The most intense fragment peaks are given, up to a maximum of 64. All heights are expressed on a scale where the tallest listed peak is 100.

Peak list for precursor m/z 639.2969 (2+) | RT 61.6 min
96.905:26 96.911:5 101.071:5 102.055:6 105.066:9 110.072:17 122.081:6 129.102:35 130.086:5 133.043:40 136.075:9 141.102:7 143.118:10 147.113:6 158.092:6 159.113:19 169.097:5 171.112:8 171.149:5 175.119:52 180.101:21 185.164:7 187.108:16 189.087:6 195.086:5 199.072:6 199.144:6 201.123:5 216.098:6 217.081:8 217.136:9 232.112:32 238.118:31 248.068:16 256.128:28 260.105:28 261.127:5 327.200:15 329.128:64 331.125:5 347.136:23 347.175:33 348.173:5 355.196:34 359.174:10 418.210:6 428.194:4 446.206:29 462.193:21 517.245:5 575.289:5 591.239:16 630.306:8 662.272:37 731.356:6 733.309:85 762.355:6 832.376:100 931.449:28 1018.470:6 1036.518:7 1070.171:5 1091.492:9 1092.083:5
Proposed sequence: VSC[+57.0215]VVAAEDGDR (confidence 90%)
Modifications: carbamidomethylation on C3; Molecular formula: C50H84N16O21S; Error: +5.9 ppm; Backbone bonds with an ion: 8 of 11; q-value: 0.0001; Observed mass: 1276.579 Da; Residues the ladder does not order: V1-S2, D9-D11
Labelled peaks:
ion	m/z
y1 +R	175.12
y4 +DGD	462.19
y5 +E	591.24
y6 +A	662.27
y7 +A	733.31
y8 +V	832.38
y9 +V	931.45
b2 +VS	187.11
b3 +C[+57.0215]	347.14
b4 +V	446.21
y1-NH3	158.09
b2-H2O	169.10
b3-H2O	329.13
b4-H2O	428.19
a2	159.11
a4	418.21
internal-VA-CO	143.12
internal-VA	171.11
internal-VV-CO	171.15
internal-VV	199.14
internal-C[+57.0215]V-CO	232.11
internal-SC[+57.0215]	248.07
internal-C[+57.0215]V	260.11
internal-C[+57.0215]VV	359.17
imm. E	102.06
imm. C(cam)	133.04

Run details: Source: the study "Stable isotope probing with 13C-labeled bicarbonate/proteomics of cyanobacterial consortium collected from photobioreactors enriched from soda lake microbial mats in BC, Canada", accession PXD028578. Sample conditions: organism: cyanobacterial consortium (Candidatus Phormidium alkaliphilum with heterotrophic bacteria); material: cell pellet; treatment: 13C-bicarbonate (2% 13C); setting: stirred photobioreactor, 16:8 h light:dark. The protein sample was treated with trypsin for digestion. Recorded with HCD fragmentation (instrument: Q Exactive).